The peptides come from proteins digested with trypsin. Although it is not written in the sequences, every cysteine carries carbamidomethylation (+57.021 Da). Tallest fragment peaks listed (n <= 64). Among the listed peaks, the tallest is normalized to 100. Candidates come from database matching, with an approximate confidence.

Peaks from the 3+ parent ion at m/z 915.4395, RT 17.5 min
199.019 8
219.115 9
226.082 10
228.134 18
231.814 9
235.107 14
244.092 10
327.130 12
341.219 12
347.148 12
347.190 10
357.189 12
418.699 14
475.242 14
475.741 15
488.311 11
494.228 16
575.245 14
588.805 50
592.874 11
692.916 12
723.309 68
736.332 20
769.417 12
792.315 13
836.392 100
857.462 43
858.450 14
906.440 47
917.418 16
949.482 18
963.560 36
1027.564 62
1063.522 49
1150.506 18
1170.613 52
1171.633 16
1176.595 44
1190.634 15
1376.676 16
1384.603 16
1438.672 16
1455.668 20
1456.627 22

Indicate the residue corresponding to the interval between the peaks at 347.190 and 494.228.
Observed 147.038, residue mass 147.035, matched to methionine (M) with oxidation.

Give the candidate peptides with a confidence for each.
HQAEEQIINLIASFDEGLNQM(+15.99)AEK
Estimated confidence: 0.90

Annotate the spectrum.
836.392 = b7; 723.309 = b6; 588.805 = b10++; 1063.522 = b9; 906.440 = y8; 1176.595 = b10; 1455.668 = y13; 736.332 = y6; 949.482 = b8; 1150.506 = y10; 228.134 = internal IN; 1384.603 = y12; 494.228 = y4; 475.741 = b8++ iso1; 418.699 = b7++; 235.107 = internal SF; 475.242 = b8++; 341.219 = internal IIN; 347.190 = y3

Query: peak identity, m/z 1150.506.
m/z 1150.506, ion y10, the last 10 residues (DEGLNQMAEK), charge 1+.

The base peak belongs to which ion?
At m/z 836.392: b7, corresponding to the first 7 residues (HQAEEQI), charge 1+.